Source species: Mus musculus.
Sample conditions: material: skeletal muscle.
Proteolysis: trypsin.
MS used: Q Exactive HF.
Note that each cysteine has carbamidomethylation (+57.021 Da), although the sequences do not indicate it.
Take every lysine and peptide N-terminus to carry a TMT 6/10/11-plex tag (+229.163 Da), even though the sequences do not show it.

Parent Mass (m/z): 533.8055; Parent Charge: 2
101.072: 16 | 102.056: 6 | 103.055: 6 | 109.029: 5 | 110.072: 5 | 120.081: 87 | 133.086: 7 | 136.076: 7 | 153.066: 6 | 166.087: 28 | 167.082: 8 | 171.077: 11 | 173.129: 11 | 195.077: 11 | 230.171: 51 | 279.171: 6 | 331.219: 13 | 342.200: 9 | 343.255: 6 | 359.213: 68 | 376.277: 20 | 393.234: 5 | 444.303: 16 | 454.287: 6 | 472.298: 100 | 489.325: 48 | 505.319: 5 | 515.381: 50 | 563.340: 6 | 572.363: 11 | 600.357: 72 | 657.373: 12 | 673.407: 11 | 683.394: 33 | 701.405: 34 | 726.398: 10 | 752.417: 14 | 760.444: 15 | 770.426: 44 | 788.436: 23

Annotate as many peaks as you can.
101.07 -> immonium Q, 102.06 -> immonium E, 120.08 -> immonium F, 166.09 -> y1, 230.17 -> tag ion, 279.17 -> y2, 331.22 -> a1, 359.21 -> b1, 444.30 -> a2, 454.29 -> b2-H2O, 472.30 -> b2, 572.36 -> a3, 600.36 -> b3, 673.41 -> a4, 683.39 -> b4-H2O, 701.41 -> b4, 760.44 -> a5, 770.43 -> b5-H2O, 788.44 -> b5

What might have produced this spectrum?
1. ELQTSIF | very strong, 99%

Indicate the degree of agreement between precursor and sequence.
Against the calculated m/z of 533.8027, the error is +5.2 ppm.

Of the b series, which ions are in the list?
b1, b2, b3, b4 and b5.

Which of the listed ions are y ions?
y1 and y2.

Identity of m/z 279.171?
The peak at m/z 279.171 is y2: the last 2 residues (IF), charge 1+.